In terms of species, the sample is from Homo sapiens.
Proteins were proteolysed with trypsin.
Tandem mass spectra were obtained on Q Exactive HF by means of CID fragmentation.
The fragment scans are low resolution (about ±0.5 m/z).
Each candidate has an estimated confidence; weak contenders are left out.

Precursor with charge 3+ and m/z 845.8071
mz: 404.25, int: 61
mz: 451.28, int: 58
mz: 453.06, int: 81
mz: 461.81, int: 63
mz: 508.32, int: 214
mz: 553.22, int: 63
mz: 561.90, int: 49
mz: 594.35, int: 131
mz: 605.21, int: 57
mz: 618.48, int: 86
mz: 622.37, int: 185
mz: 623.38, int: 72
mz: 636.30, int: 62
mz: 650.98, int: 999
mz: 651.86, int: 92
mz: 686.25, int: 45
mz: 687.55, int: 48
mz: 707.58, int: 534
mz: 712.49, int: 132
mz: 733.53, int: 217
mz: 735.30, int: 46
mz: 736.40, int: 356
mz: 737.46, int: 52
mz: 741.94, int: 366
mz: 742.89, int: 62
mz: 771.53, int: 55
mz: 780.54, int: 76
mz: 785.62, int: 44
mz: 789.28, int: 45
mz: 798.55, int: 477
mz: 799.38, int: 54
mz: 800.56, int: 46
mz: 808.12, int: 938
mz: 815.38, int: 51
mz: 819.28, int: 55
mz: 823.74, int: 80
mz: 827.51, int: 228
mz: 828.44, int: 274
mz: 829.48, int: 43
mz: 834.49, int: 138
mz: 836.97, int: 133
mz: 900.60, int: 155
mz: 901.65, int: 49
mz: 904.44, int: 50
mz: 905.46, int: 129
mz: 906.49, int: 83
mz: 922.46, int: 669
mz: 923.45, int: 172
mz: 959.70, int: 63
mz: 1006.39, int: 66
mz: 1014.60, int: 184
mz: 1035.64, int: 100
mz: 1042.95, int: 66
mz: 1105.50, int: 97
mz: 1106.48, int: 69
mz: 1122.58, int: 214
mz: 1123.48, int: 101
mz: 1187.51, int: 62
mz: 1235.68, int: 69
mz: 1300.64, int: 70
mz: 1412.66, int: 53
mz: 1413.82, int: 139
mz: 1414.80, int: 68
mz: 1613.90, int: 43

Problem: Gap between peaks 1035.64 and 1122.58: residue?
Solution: Observed 86.94, residue mass 87.03, matched to serine (S).

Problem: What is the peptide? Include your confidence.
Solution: (tmtpro)-VTIDPENNLISIWNNGK(tmtpro), probability 99%

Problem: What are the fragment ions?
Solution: b9(2+) at 650.98, y5 at 922.46, b10(2+) at 707.58, b12-H2O(2+) at 798.55, b11-H2O(2+) at 741.94, y4 at 736.40, b4 at 733.53, y7 at 1122.58, y2 at 508.32, y3 at 622.37, b15(2+) at 1014.60, y5+i at 923.45, b13(2+) at 900.60, b10 at 1413.82, b8(2+) at 594.35, y5-NH3 at 905.46, y7+i at 1123.48, y6 at 1035.64, y7-NH3 at 1105.50, y8(2+) or b3 at 618.48, y5-NH3+i at 906.49, y3+i at 623.38, b9 at 1300.64, y8 at 1235.68, y7-NH3+i at 1106.48, b10+i at 1414.80, b16(2+) at 1042.95, y5(2+) at 461.81, b8 at 1187.51, b1 at 404.25, y1 at 451.28, y4+i at 737.46, y5-H2O at 904.44, y7(2+) at 561.90, b12 at 1613.90

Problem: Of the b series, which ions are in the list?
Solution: b1, b4, b8, b9, b10, b12, b13, b15 and b16.